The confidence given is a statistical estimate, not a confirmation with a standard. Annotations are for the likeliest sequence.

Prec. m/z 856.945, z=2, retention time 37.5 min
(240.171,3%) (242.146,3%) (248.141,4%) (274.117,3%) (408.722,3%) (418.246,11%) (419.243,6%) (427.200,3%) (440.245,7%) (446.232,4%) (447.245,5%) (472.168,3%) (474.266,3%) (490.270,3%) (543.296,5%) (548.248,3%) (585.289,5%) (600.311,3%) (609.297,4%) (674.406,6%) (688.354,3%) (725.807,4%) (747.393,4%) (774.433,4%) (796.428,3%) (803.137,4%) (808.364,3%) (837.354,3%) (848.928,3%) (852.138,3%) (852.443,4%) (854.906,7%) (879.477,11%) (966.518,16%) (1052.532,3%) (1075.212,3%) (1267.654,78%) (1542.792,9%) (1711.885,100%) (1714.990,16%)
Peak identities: 879.477: y8, 440.245: y8++, 966.518: y9, 1267.654: y12, 1542.792: y15, 242.146: b3, 446.232: b5, 543.296: b6, 600.311: b7, 747.393: b8, 418.246: a5
Match: GLAGFPGFSPVVHGQSR
Posterior probability: 0.90
Modified residues: none | Intensity explained: 41% | Bonds covered: 7 of 16 | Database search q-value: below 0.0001 | Measured neutral mass: 1711.875 Da | Order not fixed by the main ion series: G1-L2, G4-F5, P10-R17

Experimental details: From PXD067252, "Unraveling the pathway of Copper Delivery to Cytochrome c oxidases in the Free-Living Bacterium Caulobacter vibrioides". Species of origin: Caulobacter vibrioides NA1000. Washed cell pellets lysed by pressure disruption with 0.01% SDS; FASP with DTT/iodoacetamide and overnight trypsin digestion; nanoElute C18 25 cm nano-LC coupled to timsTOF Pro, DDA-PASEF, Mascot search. Sample conditions: strain: NA1000; material: whole cells. Enzyme used for proteolysis: trypsin. Measurements were performed with timsTOF Pro as the instrument.